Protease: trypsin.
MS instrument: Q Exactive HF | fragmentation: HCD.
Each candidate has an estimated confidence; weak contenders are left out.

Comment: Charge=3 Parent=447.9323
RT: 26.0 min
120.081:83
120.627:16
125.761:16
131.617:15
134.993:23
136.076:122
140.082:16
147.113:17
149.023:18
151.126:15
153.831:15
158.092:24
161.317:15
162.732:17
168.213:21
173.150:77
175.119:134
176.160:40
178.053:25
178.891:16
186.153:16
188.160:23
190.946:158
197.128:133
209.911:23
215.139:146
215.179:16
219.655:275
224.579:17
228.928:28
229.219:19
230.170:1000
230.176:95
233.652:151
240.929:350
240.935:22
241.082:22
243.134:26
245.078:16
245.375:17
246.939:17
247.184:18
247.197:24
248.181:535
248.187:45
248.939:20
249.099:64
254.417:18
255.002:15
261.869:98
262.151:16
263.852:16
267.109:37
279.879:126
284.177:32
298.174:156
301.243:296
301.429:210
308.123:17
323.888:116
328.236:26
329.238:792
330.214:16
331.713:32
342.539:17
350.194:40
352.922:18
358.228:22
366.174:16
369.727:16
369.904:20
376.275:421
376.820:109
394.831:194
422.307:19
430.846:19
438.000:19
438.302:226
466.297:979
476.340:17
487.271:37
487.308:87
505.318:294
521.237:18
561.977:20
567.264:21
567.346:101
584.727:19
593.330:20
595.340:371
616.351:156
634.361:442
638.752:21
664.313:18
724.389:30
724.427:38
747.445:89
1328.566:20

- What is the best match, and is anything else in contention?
  [+229.1629]-VHEIEEK[+229.1629], 99%

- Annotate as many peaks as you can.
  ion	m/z
y1	376.275
y2	505.318
y3	634.361
y4	747.445
b1	329.238
b2	466.297
b2^2+	233.652
b3	595.340
b3^2+	298.174
y2-H2O	487.308
y3-H2O	616.351
a1	301.243
a2	438.302
a3	567.346
EI-CO internal	215.139
EI internal	243.134
HE-H2O internal	249.099
HE internal	267.109
intact tag	230.170

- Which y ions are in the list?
  y1, y2, y3 and y4.